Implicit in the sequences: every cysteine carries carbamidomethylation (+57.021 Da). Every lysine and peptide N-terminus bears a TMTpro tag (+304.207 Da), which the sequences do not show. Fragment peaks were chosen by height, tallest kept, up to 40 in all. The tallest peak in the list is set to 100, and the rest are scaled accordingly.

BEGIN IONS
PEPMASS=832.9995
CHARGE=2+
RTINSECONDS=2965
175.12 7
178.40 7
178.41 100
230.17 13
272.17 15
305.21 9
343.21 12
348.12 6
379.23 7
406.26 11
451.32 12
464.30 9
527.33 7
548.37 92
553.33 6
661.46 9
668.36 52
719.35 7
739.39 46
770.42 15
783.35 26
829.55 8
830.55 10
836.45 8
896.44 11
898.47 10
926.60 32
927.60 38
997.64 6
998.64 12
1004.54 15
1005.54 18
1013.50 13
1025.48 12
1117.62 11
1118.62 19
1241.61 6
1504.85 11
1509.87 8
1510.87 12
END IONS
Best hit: TFDAPPALPK, firm, 99%
Modified residues: only the fixed ones
Formula: C66[13C]14H127N13[15N]4O20
Matched intensity: 52%
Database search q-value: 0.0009
Observed mass: 1663.984 Da
Residues whose order the peaks leave open: P6-A7
Matched peaks: y1 = 451.32, y2 = 548.37, y3 = 661.46, y5 = 829.55, y6 = 926.60, y7 = 997.64, b1 = 406.26, b2 = 553.33, b3 = 668.36, b4 = 739.39, b5 = 836.45, b7 = 1004.54, b8 = 1117.62, internal-PPAL = 379.23, intact tag = 305.21, y6 13C = 927.60, b7 13C = 1005.54
Likely co-fragmented peptide: M[+15.9949]DTDLETMDLDQGGEALAPR [z=3] - y1 = 175.12, y2 = 272.17, y3 = 343.21, y5 = 527.33, y8 = 770.42, b4 = 783.35, b5 = 896.44, y9 = 898.47, y10 = 1013.50, b6 = 1025.48, y12 = 1241.61

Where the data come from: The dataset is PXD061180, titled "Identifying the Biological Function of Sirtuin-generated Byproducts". Sampled organism(s): Homo sapiens. Conditions of this sample: strain: HCT116; material: cell lysate; extract: soluble fraction after 48-58 °C heat gradient; multiplexed treatments: water control, O-acetyl-ADP-ribose, ADP-ribose, nicotinamide, NAD, AMP (1 mM each). Proteolysis was carried out with trypsin. Instrument used: Orbitrap Fusion Lumos. Fragmentation used: HCD.